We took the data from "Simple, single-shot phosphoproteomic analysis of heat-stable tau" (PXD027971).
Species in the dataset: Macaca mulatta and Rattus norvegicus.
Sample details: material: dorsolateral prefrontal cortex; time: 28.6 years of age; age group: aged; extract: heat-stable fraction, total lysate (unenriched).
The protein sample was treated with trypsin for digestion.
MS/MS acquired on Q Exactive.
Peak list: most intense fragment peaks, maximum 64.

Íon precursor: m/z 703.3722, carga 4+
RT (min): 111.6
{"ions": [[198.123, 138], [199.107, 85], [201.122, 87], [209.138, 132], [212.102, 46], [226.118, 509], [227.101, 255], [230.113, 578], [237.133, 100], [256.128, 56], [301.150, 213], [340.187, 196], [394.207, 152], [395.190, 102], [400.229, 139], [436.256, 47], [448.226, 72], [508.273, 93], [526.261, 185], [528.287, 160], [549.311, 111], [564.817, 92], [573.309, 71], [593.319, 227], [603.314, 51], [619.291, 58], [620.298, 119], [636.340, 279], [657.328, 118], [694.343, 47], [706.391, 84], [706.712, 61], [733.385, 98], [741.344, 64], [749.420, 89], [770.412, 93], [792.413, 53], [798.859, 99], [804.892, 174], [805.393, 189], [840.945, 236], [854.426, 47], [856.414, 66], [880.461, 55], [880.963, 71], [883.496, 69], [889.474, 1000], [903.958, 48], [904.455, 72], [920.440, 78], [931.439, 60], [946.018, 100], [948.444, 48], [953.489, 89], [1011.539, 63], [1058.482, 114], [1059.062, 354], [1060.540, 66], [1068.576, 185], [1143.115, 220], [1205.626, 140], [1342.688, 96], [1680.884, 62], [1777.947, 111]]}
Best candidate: SAAAPQPAPELPPLQHHGQLLEQPQR - 99%
Modifications: none
Molecular formula: C124H196N38O37
Calculated mass: 2809.4624 Da
Intensity explained: 73%
Bond coverage: 17 of 25
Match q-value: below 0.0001
Protein match: IQ motif and SEC7 domain-containing protein 3 (IQSEC3, F7HP69)
Taxon: Macaca mulatta
Peak identities: y3 (400.229) | y4 (528.287) | y5 (657.328) | y6 (770.412) | y7 (883.496) | y8 (1011.539) | y9 (1068.576) | y10 (1205.626) | y10 2+ (603.314) | y11 (1342.688) | y13 2+ (792.413) | y14 (1680.884) | y14 2+ (840.945) | y15 (1777.947) | y15 2+ (889.474) | y15 3+ (593.319) | y16 2+ (946.018) | y18 2+ (1059.062) | y20 2+ (1143.115) | b3 (230.113) | b4 (301.150) | b6 (526.261) | b8 (694.343) | b10 (920.440) | y15-H2O 2+ (880.461) | y15-NH3 2+ (880.963) | b3-H2O (212.102) | int. PQ-CO (198.123) | int. PE-CO (199.107) | int. PQ (226.118) | int. PE (227.101) | int. PEL (340.187) | int. APQP (394.207) | int. PAPE (395.190) | int. PPLQ (436.256) | int. PAPEL (508.273) | int. PPLQH (573.309) | int. PQPAPE (620.298)